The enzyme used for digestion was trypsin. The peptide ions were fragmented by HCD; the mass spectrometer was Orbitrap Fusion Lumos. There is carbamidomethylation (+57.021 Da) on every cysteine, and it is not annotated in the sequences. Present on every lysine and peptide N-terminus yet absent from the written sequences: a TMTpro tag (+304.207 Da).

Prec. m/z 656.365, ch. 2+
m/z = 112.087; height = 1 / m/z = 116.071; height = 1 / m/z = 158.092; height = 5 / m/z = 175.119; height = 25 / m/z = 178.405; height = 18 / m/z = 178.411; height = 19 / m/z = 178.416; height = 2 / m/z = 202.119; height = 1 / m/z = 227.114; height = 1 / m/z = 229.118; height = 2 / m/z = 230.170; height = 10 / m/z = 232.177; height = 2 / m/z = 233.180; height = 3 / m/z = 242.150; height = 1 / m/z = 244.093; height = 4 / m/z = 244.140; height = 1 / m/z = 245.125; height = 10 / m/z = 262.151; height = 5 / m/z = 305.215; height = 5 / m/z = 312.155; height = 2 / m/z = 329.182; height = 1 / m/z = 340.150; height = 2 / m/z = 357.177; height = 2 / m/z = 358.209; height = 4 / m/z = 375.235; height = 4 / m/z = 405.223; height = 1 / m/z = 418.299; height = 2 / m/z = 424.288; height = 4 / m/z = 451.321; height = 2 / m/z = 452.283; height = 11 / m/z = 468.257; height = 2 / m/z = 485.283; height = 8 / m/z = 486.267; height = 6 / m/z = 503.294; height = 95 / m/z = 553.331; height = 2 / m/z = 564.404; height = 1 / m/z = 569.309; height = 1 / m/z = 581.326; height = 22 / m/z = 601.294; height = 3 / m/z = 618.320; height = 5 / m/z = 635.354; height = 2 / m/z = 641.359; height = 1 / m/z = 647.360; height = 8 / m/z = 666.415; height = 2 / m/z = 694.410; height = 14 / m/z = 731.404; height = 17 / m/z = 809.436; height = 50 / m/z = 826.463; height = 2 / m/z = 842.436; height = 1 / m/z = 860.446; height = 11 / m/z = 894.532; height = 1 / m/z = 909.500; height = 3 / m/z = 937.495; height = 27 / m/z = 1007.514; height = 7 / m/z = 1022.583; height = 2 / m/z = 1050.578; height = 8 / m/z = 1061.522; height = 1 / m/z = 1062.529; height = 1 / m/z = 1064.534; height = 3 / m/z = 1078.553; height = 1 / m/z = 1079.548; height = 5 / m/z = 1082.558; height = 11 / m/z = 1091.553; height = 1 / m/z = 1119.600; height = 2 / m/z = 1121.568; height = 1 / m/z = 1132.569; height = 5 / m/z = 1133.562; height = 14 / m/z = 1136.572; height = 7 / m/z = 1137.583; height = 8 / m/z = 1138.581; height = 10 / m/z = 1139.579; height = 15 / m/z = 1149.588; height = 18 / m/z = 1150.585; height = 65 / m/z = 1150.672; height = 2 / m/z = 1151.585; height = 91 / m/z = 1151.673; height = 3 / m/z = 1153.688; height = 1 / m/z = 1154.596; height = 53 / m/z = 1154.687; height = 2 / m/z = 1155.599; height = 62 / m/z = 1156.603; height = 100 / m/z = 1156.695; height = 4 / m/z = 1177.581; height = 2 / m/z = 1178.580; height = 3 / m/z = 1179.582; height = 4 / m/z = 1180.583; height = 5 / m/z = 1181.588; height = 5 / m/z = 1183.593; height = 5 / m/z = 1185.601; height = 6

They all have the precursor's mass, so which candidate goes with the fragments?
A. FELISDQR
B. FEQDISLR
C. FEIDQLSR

Best fit: C

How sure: near certain, 99%
Labelled peaks:
- Imm-R-NH3, 112.09
- y1-NH3+, 158.09
- y1+, 175.12
- y2-H2O+, 244.14
- y2-NH3+, 245.13
- y2+, 262.15
- whole tag, 305.22
- internal-QLS, 329.18
- internal-IDQ, 357.18
- y3-NH3+, 358.21
- y3+, 375.24
- a1+, 424.29
- b1+, 452.28
- y4-H2O+, 485.28
- y4-NH3+, 486.27
- y4+, 503.29
- a2+, 553.33
- b2+, 581.33
- y5-NH3+, 601.29
- y5+, 618.32
- p-H2O++, 647.36
- a3+, 666.42
- b3+, 694.41
- y6+, 731.40
- b4+, 809.44
- y7-H2O+, 842.44
- y7+, 860.45
- a5+, 909.50
- b5+, 937.50
- a6+, 1022.58
- b6+, 1050.58
- b7-H2O+, 1119.60